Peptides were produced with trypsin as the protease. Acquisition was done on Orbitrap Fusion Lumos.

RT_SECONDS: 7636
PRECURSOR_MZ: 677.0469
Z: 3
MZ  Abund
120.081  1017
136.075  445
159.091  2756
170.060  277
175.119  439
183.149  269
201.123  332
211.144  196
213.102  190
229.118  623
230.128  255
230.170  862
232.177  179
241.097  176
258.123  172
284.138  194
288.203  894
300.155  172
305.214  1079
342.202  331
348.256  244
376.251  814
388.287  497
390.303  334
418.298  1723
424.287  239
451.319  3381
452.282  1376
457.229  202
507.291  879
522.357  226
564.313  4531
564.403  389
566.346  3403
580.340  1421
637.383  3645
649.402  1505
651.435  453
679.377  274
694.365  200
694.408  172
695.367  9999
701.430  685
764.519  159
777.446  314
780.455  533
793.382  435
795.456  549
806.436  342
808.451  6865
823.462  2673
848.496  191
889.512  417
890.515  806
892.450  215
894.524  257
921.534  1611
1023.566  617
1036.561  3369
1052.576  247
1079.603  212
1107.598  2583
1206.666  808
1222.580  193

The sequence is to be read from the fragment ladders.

The 3+ precursor ion, m/z 677.0469, has neutral mass 2028.119 Da.

y ions: C-terminus first, starting mass water plus a proton (19.018):
y1 451.319: +432.301 = K(+304.21)
y2 566.346: +115.027 = D
y3 637.383: +71.037 = A
y4 823.462: +186.079 = W
From the last y ion to the whole peptide (MH+): 1205.66 = residues left unassigned

b ladder, read from the N-terminal end, beginning with a proton (1.007):
b1 452.282: +451.275 = F with the terminal +304.21
b2 580.340: +128.058 = Q
b3 695.367: +115.027 = D
b4 808.451: +113.084 = L/I
b5 921.534: +113.083 = L/I
b6 1036.561: +115.027 = D
b7 1107.598: +71.037 = A
b8 1206.666: +99.068 = V

The matching peptide is [TMTpro]-FQDLLDAVWADK[TMTpro]; 2028.118 Da is its calculated mass. Caveat: nothing in these steps tells L from I.

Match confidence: very strong
Ions assigned: Imm-F (120.081); Imm-W (159.091); DL-CO internal (201.123); DL internal (229.118); WA-CO internal (230.128); WA internal (258.123); LDA internal (300.155); intact tag (305.214); DLL internal (342.202); a1+ (424.287); y1+ (451.319); b1+ (452.282); DLLD internal (457.229); y2+ (566.346); b2+ (580.340); y3+ (637.383); b3+ (695.367); a4+ (780.455); y4-NH3+ (806.436); b4+ (808.451); y4+ (823.462); b5+ (921.534); b6+ (1036.561); a7+ (1079.603); b7+ (1107.598); b8+ (1206.666)